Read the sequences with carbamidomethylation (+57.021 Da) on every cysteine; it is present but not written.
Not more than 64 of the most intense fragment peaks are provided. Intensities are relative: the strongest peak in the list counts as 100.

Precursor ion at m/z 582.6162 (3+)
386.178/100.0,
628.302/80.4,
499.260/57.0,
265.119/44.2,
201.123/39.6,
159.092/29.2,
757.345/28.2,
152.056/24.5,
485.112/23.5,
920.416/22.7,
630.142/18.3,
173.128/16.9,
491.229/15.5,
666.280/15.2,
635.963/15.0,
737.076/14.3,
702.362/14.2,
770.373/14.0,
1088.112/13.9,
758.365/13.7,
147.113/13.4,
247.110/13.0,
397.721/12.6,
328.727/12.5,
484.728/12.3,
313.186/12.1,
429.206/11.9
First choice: AQIEGEVVYEELGN(-17.03)GR (confidence 0.35)
Neutral mass: 1744.827 Da
Fragment matches: b3 = 313.186 | y4 = 386.178 | b5 = 499.260 | b6 = 628.302 | y7 = 757.345 | y8 = 920.416

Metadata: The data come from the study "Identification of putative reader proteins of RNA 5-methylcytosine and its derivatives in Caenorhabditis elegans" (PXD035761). Material from Caenorhabditis elegans was analysed. Experimental condition: material: whole worm lysate, RNA bait pulldown; time: gravid adult; medium: NGM plates with E. coli HB101. Proteins were subjected to digestion with trypsin. The data come from Q Exactive. Where isotope peaks gave a fragment's charge, it was converted to its singly charged m/z.